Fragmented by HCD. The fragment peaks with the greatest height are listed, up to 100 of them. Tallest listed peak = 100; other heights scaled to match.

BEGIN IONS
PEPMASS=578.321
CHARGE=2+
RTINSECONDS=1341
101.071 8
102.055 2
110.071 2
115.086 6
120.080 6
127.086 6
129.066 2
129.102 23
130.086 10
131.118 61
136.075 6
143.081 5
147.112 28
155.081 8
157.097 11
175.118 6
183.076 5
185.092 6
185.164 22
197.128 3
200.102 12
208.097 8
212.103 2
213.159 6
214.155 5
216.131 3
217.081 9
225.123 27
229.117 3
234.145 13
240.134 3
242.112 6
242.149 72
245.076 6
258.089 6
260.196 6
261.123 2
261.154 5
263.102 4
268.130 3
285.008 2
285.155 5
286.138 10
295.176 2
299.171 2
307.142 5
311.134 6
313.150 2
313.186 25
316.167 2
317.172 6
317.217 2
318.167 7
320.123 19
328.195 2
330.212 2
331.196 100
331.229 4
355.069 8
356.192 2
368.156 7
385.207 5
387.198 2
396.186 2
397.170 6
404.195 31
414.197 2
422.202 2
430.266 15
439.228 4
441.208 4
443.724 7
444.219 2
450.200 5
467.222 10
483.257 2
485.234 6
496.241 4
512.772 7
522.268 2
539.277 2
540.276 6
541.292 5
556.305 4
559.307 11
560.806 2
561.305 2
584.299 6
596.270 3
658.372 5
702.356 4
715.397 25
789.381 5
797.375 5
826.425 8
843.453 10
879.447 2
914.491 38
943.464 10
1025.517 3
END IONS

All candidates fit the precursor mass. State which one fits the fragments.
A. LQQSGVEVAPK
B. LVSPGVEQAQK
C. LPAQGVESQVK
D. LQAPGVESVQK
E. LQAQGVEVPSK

E; LQAQGVEVPSK.

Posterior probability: 99%
Ion assignments: 147.11 y1; 234.15 y2; 331.20 y3; 430.27 y4; 559.31 y5; 658.37 y6; 715.40 y7; 843.45 y8; 914.49 y9; 242.15 b2; 313.19 b3; 129.10 y1-H2O; 130.09 y1-NH3; 216.13 y2-H2O; 541.29 y5-H2O; 826.43 y8-NH3; 1025.52 y10-NH3; 512.77 y10-H2O++; 225.12 b2-NH3; 295.18 b3-H2O; 214.16 a2; 157.10 int. GV; 185.09 int. PS; 197.13 int. VP; 200.10 int. QA; 229.12 int. VE; 268.13 int. GVE-H2O; 285.16 int. QGV; 286.14 int. GVE; 356.19 int. AQGV; 385.21 int. GVEV; 414.20 int. QGVE; 101.07 imm Q; 102.06 imm E